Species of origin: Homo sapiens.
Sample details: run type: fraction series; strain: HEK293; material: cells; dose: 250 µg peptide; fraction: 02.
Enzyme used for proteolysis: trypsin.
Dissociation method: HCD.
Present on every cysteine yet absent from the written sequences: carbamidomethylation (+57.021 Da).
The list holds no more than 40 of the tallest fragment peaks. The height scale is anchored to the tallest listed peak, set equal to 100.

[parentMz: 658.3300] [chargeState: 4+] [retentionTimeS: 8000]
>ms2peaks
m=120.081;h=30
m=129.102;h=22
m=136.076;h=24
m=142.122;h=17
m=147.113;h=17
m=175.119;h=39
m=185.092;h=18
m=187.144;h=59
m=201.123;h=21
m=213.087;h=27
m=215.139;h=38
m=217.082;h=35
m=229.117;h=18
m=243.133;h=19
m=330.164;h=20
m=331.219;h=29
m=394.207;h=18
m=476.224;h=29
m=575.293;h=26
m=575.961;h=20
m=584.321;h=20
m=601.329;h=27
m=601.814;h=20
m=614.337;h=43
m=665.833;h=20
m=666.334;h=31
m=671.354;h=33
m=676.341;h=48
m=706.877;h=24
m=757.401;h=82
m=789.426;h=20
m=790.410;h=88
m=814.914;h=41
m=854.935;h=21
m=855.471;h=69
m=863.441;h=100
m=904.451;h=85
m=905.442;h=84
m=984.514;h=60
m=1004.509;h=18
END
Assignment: FRGDVTLDPDTANPELILSEDRR at M+1 - strong
PTMs: none
Formula: C112H181N33O40
Calculated mass: 2628.3144 Da
Matched intensity: 67%
Bond coverage: 13 of 22
Protein's organism: Homo sapiens
Fragment annotation: y15++ 863.441; b8 904.451; y13++ 757.401; b18++ 984.514; int(TL-CO) 187.144; b6 676.341; y10++ 614.337; y14++ 814.914; y1 175.119; int(TL) 215.139; int(DT) 217.082; y11++ 671.354; imm F 120.081; y2 331.219; b4 476.224; int(DP) 213.087; b5 575.293; y12++ 706.877; int(VT) 201.123; y15-NH3++ 854.935; y15+++ 575.961; b7 789.426; b6-NH3++ 330.164; int(EL) 243.133; int(DP-CO) 185.092; int(LD) 229.117